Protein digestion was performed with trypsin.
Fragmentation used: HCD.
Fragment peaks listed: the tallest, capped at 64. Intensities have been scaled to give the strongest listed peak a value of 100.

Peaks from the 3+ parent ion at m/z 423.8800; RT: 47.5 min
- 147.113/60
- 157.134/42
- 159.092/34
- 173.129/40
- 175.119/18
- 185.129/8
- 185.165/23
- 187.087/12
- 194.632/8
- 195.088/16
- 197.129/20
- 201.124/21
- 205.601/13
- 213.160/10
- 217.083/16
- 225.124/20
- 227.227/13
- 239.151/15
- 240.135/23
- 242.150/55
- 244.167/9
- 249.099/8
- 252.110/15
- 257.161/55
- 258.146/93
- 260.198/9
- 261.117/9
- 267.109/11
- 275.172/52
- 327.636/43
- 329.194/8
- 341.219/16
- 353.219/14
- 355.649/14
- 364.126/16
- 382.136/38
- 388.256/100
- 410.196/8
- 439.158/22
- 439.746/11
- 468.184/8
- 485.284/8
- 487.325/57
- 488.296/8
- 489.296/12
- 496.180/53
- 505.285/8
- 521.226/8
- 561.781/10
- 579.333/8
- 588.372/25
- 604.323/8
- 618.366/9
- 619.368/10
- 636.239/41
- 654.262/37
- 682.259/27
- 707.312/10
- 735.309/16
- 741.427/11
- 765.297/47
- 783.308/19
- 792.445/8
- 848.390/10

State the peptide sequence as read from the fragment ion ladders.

Precursor m/z 423.8800, charge 3+, neutral mass 1268.618 Da.

Here is the y series, read from the C-terminus and starting from water plus a proton (19.018):
y1 147.113: +128.095 = K
y2 275.172: +128.059 = Q
y3 388.256: +113.084 = L/I
y4 487.325: +99.069 = V
y5 588.372: +101.047 = T
Gap from the last y ion to MH+: 681.25 = a gap, left open

b-ion ladder, read starting at the N-terminus, from a single proton (1.007):
b ion 382.136: +381.129 = a gap, left open
b ion 439.158: +57.022 = G
b ion 496.180: +57.022 = G
b ion 682.259: +186.079 = W
b ion 783.308: +101.049 = T

That gives (381.129 Da)GGWTVLQK; these steps do not settle the rest. L stands for leucine or isoleucine, which have the same mass.

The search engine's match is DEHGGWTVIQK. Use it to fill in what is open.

381.129 Da is DEH, whose residues add up to 381.128.
Whole peptide: calculated 1268.615 Da, measured 1268.618.

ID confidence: confident, 99%
What each peak is: 147.113 [y(1)], 275.172 [y(2)], 388.256 [y(3)], 194.632 [y(3)++], 487.325 [y(4)], 244.167 [y(4)++], 588.372 [y(5)], 382.136 [b(3)], 439.158 [b(4)], 496.180 [b(5)], 682.259 [b(6)], 783.308 [b(7)], 257.161 [y(2)-H2O], 258.146 [y(2)-NH3], 364.126 [b(3)-H2O], 765.297 [b(7)-H2O], 217.083 [a(2)], 468.184 [a(5)], 654.262 [a(6)], 173.129 [internal-TV-CO], 185.165 [internal-VI-CO], 195.088 [internal-HG], 201.124 [internal-TV], 213.160 [internal-VI], 242.150 [internal-IQ], 249.099 [internal-EH-H2O], 252.110 [internal-HGG], 267.109 [internal-EH], 341.219 [internal-VIQ], 159.092 [Imm-W]